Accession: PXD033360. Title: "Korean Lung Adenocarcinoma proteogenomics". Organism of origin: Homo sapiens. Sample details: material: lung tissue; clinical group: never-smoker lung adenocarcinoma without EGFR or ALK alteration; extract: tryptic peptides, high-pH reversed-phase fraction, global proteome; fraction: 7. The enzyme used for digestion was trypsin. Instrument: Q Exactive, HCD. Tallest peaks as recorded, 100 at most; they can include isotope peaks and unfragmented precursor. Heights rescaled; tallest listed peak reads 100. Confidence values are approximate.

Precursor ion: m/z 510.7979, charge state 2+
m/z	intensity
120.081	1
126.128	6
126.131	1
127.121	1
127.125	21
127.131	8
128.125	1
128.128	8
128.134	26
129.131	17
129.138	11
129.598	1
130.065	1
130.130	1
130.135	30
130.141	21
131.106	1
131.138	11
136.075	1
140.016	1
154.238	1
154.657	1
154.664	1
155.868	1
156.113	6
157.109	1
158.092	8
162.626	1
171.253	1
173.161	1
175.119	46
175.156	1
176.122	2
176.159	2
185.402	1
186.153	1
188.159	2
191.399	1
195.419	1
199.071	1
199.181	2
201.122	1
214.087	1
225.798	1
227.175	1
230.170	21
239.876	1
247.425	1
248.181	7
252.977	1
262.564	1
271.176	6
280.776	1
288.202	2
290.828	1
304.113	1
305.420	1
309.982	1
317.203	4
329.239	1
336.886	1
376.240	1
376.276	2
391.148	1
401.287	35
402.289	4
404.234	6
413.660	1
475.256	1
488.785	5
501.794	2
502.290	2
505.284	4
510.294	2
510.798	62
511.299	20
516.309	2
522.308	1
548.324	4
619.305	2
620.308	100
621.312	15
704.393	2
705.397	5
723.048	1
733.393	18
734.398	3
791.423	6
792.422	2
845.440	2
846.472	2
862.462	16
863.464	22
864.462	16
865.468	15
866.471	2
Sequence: [+229.1629]-SSTDILR
Probability: 0.99
Modifications: a TMT 6/10/11-plex tag on the N-terminus | Calculated monoisotopic mass: 1019.5814 Da | Bond coverage: 6 of 6 | Source protein: Protein AHNAK2 (AHNAK2, Q8IVF2) | Protein's organism: Homo sapiens | Precursor neutral mass: 1019.581 Da
Peaks accounted for:
- 620.308: b4
- 510.798: parent^2
- 175.119: y1
- 401.287: y3
- 130.135: tag reporter
- 128.134: tag reporter
- 230.170: whole tag
- 127.125: tag reporter
- 130.141: tag reporter
- 511.299: parent^2 isotope
- 733.393: b5
- 129.131: tag reporter
- 621.312: b4 isotope
- 129.138: tag reporter
- 131.138: tag reporter
- 128.128: tag reporter
- 127.131: tag reporter
- 158.092: y1-NH3
- 126.128: tag reporter
- 271.176: y2-NH3
- 404.234: b2
- 705.397: a5
- 317.203: b1
- 402.289: y3 isotope
- 505.284: b3
- 734.398: b5 isotope
- 199.181: int. IL-CO
- 704.393: y6
- 288.202: y2
- 176.122: y1 isotope
- 516.309: y4
- 501.794: parent-H2O^2
- 846.472: b6
- 304.113: int. STD
- 130.130: tag reporter
- 376.240: a2
- 127.121: tag reporter
- 227.175: int. IL
- 157.109: y1-H2O
- 128.125: tag reporter
- 126.131: tag reporter